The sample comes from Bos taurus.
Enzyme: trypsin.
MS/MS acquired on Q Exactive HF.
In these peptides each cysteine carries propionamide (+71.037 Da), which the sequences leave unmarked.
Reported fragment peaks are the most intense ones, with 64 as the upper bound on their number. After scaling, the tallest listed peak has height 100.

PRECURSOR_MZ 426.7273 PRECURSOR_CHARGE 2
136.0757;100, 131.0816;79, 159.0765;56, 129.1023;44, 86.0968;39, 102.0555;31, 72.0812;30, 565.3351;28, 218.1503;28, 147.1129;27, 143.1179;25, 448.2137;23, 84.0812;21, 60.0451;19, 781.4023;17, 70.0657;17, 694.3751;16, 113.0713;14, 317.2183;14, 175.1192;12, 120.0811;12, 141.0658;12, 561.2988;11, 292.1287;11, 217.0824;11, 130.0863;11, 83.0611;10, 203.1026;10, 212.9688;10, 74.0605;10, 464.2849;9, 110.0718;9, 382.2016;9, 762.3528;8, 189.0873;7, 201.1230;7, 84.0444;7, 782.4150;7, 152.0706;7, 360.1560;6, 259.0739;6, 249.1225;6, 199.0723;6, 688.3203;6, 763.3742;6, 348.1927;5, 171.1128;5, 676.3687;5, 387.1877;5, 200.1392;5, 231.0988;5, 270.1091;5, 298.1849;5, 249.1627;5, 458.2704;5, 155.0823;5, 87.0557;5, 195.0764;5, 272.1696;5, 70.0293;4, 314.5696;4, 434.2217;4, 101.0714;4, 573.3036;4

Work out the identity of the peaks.
a2 at 131.0816, b2 at 159.0765, y1-H2O at 129.1023, E immonium at 102.0555, V immonium at 72.0812, y5 at 565.3351, y2 at 218.1503, y1 at 147.1129, K-NH3 immonium at 84.0812, S immonium at 60.0451, y7 at 781.4023, y6 at 694.3751, y3 at 317.2183, F immonium at 120.0811, b2-H2O at 141.0658, y1-NH3 at 130.0863, T immonium at 74.0605, y4 at 464.2849, y7-H2O(2+) at 382.2016, y2-NH3 at 201.1230, E-H2O immonium at 84.0444, internal TFV at 348.1927, y6-H2O at 676.3687, y2-H2O at 200.1392, b3-H2O at 270.1091

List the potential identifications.
ASETFVAK
Estimated confidence: 99%
Alternatives: -